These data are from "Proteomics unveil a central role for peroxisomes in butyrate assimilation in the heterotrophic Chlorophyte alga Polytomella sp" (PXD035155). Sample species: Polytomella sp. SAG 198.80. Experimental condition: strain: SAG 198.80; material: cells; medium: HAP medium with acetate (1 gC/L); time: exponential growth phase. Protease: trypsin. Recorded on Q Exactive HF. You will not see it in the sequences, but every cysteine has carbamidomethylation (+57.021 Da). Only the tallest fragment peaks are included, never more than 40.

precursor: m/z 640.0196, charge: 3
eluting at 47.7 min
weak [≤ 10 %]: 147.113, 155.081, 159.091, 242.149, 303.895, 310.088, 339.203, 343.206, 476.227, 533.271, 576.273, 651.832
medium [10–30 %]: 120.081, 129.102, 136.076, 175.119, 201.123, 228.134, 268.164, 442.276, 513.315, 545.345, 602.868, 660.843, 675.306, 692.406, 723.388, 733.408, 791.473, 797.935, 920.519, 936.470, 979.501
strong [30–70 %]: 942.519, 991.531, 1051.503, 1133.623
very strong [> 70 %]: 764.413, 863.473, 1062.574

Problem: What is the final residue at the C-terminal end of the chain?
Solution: Residue: arginine (R).

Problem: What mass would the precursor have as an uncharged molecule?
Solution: Taking the proton mass 1.00728 off the m/z and then multiplying by 3 gives 1917.037 Da.

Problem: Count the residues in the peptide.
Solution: Length: 19 residues.

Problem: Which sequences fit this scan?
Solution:
1. LPGIAFWAAQVGGHAVAPR [99%]

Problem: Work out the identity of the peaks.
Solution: y1 (175.119), y3 (343.206), y4 (442.276), y5 (513.315), y8 (764.413), y9 (863.473), y10 (991.531), y11 (1062.574), y12 (1133.623), b3 (268.164), y13-NH3++ (651.832), int(PG) (155.081), int(GIA) (242.149), int(PGIA) (339.203), int(AFWA) (476.227), F immonium (120.081), W immonium (159.091)
Apparently also in the isolation window: GVAEEVFTLVGR (2+, m/z 638.85): b3 (228.134), y6 (692.406), y7 (791.473), y8 (920.519)